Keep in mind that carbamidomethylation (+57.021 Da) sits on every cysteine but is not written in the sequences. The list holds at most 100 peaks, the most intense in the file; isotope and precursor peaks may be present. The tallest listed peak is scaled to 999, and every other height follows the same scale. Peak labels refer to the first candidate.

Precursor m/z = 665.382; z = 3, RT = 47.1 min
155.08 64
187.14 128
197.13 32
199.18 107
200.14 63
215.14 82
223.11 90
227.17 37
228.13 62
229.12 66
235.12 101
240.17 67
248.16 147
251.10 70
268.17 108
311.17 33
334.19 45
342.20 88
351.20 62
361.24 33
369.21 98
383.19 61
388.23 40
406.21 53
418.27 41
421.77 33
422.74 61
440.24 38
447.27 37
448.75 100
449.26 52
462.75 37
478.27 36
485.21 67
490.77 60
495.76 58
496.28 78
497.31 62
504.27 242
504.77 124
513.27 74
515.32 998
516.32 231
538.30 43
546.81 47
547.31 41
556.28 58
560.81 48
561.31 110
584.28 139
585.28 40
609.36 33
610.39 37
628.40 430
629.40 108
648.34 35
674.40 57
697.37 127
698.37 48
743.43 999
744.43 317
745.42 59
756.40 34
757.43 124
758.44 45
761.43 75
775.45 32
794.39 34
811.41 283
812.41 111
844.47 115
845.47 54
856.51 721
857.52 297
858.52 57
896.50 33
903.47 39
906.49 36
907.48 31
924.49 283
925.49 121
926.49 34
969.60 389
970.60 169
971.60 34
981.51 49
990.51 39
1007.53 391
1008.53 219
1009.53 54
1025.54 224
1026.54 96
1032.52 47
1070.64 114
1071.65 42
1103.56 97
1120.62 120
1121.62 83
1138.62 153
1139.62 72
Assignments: y2 at 248.16 | y3 at 361.24 | y4 at 418.27 | y5 at 515.32 | y6 at 628.40 | y7 at 743.43 | y8 at 856.51 | y9 at 969.60 | y10 at 1070.64 | b2 at 251.10 | b4 at 485.21 | b5 at 584.28 | b6 at 697.37 | b7 at 811.41 | b7^2+ at 406.21 | b8 at 924.49 | b8^2+ at 462.75 | b9 at 1025.54 | b9^2+ at 513.27 | b10 at 1138.62 | y5-H2O at 497.31 | b7-NH3 at 794.39 | b8-H2O at 906.49 | b9-H2O at 1007.53 | b9-H2O^2+ at 504.27 | b10-H2O at 1120.62 | b10-H2O^2+ at 560.81 | a2 at 223.11 | a5 at 556.28 | a8 at 896.50 | internal PG at 155.08 | internal LT-CO at 187.14 | internal LT-H2O at 197.13 | internal LI-CO at 199.18 | internal LN-CO at 200.14 | internal LT at 215.14 | internal LI at 227.17 | internal LN at 228.13 | internal ID at 229.12 | internal PH at 235.12 | internal LPG at 268.17 | internal PHV at 334.19 | internal LID at 342.20 | internal PGIT at 369.21 | internal DLPG at 383.19 | internal PHVL at 447.27 | internal PHVLN at 561.31 | internal PHVLNL at 674.40 | b9-H2O^2+ 13C at 504.77 | y5 13C at 516.32 | b5 13C at 585.28 | y6 13C at 629.40 | b6 13C at 698.37 | y7 13C at 744.43 | b7 13C at 812.41 | y8 13C at 857.52 | y8 13C2 at 858.52 | b8 13C at 925.49 | y9 13C at 970.60 | y9 13C2 at 971.60 | b9-H2O 13C at 1008.53 | b9-H2O 13C2 at 1009.53 | b9 13C at 1026.54 | y10 13C at 1071.65 | b10-H2O 13C at 1121.62 | b10 13C at 1139.62
Best candidate: YSPHVLNLTLIDLPGITK
Match probability: 0.99
PTMs: none | Theoretical neutral mass: 1993.1248 Da | Explained intensity: 85% | Measured neutral mass: 1993.124 Da | Stretches of unproven order: Y1-S2, P3-H4, T17-K18

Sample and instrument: Sampled organism(s): Homo sapiens. Experimental condition: run type: fraction series; strain: Hep3B; material: cells; health: hepatocellular carcinoma; method: Q Exactive, data-dependent LC-MS/MS; fraction: fraction 19. Fragmentation: HCD.